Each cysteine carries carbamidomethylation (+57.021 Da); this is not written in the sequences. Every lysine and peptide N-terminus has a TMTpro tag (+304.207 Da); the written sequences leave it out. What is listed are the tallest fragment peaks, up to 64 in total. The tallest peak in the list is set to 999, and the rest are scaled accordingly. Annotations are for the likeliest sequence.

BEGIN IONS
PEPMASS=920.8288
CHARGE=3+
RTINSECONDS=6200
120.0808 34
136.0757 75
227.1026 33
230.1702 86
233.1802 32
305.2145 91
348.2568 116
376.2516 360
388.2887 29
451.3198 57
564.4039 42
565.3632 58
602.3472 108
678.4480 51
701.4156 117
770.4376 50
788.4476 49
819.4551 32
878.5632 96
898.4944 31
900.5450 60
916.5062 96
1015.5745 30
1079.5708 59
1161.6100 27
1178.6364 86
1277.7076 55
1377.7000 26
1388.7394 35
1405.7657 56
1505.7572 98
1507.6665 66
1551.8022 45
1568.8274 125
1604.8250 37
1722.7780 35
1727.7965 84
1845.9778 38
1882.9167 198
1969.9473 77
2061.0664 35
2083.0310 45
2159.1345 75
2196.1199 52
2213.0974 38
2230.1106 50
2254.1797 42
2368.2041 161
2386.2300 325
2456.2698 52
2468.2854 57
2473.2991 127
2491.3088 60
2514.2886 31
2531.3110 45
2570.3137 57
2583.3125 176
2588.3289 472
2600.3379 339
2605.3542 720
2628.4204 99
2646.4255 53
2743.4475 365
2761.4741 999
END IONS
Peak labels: 136.0757 imm(Y); 305.2145 cleaved tag; 348.2568 a1; 376.2516 b1; 565.3632 y2; 602.3472 b3; 678.4480 y3; 701.4156 b4; 770.4376 b5-H2O; 788.4476 b5; 878.5632 y5; 898.4944 b6-H2O; 916.5062 b6; 1015.5745 y6; 1079.5708 b7; 1161.6100 y7-NH3; 1178.6364 y7; 1277.7076 y8; 1388.7394 y9-NH3; 1405.7657 y9; 1551.8022 y10-NH3; 1568.8274 y10; 1882.9167 b13; 1969.9473 b14; 2083.0310 b15; 2159.1345 y15; 2196.1199 b16; 2368.2041 y17-NH3; 2628.4204 b17
Plausible peptides: {"APEVSQYIYQVYDSILKN + a sodium ion in place of a proton (+21.982 Da) (site open)": 0.90}
Protein match: AP-2 complex subunit beta (Ap2b1, P62944); Residues: 920-937; Measured neutral mass: 2759.465 Da

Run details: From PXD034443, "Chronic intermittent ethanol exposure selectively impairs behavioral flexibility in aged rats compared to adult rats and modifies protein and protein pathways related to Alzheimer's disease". The sample originates from Rattus norvegicus. Conditions of this sample: material: hippocampus; time: young adult (8 weeks old at start); tmt mix: ethanol gavage and water gavage rats; fraction: 14. Cleaved with trypsin. Acquisition was done on Q Exactive HF.